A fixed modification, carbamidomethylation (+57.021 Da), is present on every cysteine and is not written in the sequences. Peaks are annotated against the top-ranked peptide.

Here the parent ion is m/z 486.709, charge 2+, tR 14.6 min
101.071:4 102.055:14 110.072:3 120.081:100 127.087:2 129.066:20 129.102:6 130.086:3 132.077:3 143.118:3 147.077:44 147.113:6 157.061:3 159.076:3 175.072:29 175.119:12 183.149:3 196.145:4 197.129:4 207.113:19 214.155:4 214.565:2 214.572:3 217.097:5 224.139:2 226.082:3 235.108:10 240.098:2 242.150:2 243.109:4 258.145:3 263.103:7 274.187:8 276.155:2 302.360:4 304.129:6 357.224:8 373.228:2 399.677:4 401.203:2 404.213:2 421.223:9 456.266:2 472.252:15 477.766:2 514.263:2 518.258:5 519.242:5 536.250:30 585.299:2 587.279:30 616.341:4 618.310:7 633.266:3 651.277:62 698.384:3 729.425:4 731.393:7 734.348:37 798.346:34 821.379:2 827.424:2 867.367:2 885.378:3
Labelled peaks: immonium F at 120.081 | a2 at 147.077 | b2-H2O at 157.061 | b2 at 175.072 | y1 at 175.119 | internal-SF-CO at 207.113 | internal-SF-H2O at 217.097 | internal-SF at 235.108 | internal-FD at 263.103 | y2 at 274.187 | b3-H2O at 304.129 | y3-CH4SO at 357.224 | y6^2+ at 399.677 | y3 at 421.223 | y4-CH4SO at 472.252 | y4 at 536.250 | y5-CH4SO at 587.279 | y5-H2O at 633.266 | y5 at 651.277 | y6-CH4SO at 734.348 | y6 at 798.346 | y7-CH4SO at 821.379 | y7-H2O at 867.367 | y7 at 885.378
Proposed sequence: SSFDDM(+15.99)VR 99%
PTMs: oxidation on M6
Bonds covered: 7 of 7
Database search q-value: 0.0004
Protein: NADH-quinone oxidoreductase subunit D (nuoD, Q5ZRU1)
Protein positions: 387-394
Measured neutral mass: 971.403 Da
Order not fixed by the main ion series: none

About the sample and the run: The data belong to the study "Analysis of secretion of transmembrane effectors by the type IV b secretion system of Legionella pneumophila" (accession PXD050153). In terms of species, the sample is from Legionella pneumophila. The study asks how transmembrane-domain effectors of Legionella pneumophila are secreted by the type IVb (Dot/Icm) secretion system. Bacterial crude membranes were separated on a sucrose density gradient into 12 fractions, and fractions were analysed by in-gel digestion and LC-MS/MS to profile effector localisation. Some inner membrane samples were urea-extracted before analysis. The protease used was trypsin. Peptides were fragmented with HCD and the spectra were recorded on Q Exactive.